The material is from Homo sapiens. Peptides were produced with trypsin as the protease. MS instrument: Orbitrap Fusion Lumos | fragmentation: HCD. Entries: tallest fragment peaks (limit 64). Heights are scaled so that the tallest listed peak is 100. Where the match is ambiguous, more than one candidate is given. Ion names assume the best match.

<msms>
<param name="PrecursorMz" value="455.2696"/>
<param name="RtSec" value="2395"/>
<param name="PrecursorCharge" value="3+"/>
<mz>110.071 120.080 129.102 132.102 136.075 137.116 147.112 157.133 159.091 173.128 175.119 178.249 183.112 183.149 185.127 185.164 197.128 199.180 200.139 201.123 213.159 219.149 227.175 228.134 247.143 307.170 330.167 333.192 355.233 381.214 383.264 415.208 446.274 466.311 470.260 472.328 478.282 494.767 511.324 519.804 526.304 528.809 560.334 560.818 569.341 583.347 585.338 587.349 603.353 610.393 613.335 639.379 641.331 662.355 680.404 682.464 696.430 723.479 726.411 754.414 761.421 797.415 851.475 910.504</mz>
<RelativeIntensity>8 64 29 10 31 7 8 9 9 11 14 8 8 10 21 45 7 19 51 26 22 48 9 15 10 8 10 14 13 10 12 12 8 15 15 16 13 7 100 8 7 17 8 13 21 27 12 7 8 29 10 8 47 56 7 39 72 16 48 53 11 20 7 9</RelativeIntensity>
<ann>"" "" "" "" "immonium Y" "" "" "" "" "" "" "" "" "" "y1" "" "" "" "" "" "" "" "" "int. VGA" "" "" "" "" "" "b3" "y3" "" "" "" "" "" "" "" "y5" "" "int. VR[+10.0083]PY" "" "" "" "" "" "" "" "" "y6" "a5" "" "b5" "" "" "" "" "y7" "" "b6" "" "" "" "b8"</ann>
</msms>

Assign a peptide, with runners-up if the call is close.
DVR[+10.0083]PYIVGAVVR[+10.0083]
ID confidence: firm, 99%
Next best: none

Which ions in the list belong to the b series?
b3, b5, b6 and b8.

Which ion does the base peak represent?
The signal at m/z 511.324 corresponds to y5, namely the last 5 residues (GAVVR), charge 1+.

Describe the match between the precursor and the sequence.
-1.2 ppm, based on a calculated m/z of 455.2702.

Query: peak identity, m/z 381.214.
It is b3 at m/z 381.214: the first 3 residues (DVR), charge 1+.